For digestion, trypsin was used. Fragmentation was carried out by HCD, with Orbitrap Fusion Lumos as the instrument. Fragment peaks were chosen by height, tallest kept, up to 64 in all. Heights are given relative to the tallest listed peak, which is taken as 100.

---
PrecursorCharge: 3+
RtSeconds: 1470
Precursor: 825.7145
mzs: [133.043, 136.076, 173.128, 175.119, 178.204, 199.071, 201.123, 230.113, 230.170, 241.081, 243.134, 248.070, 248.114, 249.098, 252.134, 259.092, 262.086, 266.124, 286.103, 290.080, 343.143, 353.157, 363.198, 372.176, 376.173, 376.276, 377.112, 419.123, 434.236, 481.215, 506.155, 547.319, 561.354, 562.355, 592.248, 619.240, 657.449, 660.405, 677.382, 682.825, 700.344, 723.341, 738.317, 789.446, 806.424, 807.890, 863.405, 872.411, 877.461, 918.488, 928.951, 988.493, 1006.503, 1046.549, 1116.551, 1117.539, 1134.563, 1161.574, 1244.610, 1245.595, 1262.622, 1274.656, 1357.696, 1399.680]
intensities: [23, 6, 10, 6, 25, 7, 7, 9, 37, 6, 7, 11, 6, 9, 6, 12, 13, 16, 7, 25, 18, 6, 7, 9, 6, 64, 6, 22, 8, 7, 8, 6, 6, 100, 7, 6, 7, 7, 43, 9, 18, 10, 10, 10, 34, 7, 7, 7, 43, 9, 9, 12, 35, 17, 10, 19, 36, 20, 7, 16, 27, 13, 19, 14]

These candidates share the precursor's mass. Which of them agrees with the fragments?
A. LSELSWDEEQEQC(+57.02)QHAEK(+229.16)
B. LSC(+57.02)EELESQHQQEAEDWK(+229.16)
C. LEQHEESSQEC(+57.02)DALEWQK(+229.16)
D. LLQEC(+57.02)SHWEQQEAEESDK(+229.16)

Option: B; peptide: LSC(+57.02)EELESQHQQEAEDWK(+229.16). Matching b and y ions: 2 for A, 15 for B, 2 for C and 1 for D.

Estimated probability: 99%
Peak identities: {"y2": 562.355, "y1": 376.276, "y3": 677.382, "y5": 877.461, "intact tag": 230.170, "y7": 1134.563, "y6": 1006.503, "y4": 806.424, "y8": 1262.622, "C(+57.02)E internal": 290.080, "Imm-C(cam)": 133.043, "C(+57.02)EE internal": 419.123, "y7-NH3": 1117.539, "b3-H2O": 343.143, "y9 2+": 700.344, "y8-NH3": 1245.595, "QH internal": 266.124, "y9": 1399.680, "C(+57.02)E-CO internal": 262.086, "EE internal": 259.092, "y6-H2O": 988.493, "SC(+57.02) internal": 248.070, "a2": 173.128, "y7-H2O": 1116.551, "y13 2+": 928.951, "EEL internal": 372.176, "SC(+57.02)EE internal": 506.155, "y11 2+": 807.890, "y8-H2O": 1244.610, "b2": 201.123, "EL internal": 243.134, "SQHQ internal": 481.215, "y12-H2O 2+": 863.405, "y12 2+": 872.411, "SC(+57.02)E internal": 377.112, "EE-H2O internal": 241.081, "b5": 619.240, "SQH internal": 353.157}